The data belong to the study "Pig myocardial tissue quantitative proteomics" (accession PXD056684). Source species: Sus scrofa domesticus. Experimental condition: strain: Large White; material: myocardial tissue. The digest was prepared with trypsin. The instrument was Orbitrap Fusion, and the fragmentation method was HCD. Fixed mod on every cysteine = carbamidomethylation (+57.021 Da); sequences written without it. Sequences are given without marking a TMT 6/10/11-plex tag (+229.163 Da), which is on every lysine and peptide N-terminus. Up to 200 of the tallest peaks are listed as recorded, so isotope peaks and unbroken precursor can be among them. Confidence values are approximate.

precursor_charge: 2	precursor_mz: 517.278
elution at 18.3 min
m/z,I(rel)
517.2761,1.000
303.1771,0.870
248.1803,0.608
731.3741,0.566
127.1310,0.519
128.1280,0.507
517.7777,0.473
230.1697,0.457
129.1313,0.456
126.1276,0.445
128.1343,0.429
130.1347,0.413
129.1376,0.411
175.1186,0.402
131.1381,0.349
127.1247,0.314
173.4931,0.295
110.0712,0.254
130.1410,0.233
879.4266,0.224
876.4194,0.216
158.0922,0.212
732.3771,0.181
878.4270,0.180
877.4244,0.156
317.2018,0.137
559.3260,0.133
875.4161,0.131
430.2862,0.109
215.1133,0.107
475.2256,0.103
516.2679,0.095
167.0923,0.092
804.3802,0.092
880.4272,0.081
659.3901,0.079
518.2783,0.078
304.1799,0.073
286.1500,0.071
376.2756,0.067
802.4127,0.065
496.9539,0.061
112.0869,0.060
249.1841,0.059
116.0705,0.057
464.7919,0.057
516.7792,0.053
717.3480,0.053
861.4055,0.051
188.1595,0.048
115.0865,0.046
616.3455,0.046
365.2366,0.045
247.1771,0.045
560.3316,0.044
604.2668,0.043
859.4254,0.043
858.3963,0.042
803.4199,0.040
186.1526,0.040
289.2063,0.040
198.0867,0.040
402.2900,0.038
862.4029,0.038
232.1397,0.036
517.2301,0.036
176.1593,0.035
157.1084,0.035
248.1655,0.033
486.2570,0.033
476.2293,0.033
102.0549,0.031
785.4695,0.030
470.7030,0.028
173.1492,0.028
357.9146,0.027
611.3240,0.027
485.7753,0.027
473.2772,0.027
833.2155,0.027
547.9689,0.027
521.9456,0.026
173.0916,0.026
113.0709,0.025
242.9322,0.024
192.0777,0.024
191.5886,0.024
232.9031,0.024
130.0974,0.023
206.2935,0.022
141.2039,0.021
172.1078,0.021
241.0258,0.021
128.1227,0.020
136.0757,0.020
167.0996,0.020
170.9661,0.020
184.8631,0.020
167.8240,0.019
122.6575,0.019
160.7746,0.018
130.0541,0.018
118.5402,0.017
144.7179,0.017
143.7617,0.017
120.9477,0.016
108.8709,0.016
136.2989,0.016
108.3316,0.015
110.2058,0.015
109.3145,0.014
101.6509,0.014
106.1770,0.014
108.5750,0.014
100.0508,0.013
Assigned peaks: y1 (175.12); y2 (232.14); y3 (303.18); y5 (475.23); y6 (604.27); y7 (717.35); b1 (317.20); b2 (430.29); b3 (559.33); b4 (616.35); b5 (731.37); b6 (802.41); b7 (859.43); y1-18 (157.11); y1-17 (158.09); y2-17 (215.11); y3-17 (286.15); a1 (289.21); a2 (402.29); precursor^2 (517.28); immonium E (102.05); immonium R-17 (112.09); whole tag (230.17); reporter (126.13); reporter (127.12); reporter (127.13); reporter (128.12); reporter (128.13); reporter (128.13); reporter (129.13); reporter (129.14); reporter (130.13); reporter (130.14); reporter (131.14); y3 M+1 (304.18); y5 M+1 (476.23); precursor^2 M+1 (517.78); precursor^2 M+2 (518.28); b3 M+1 (560.33); b5 M+1 (732.38); b6 M+1 (803.42)
Leading candidate: SLEGDAGR, 99%
Modifications: only the fixed ones
Molecular formula: C39[13C]4H73N12[15N]O16
Calculated mass: 1032.5403 Da
Observed mass: 1032.541 Da
Residues whose order the peaks leave open: none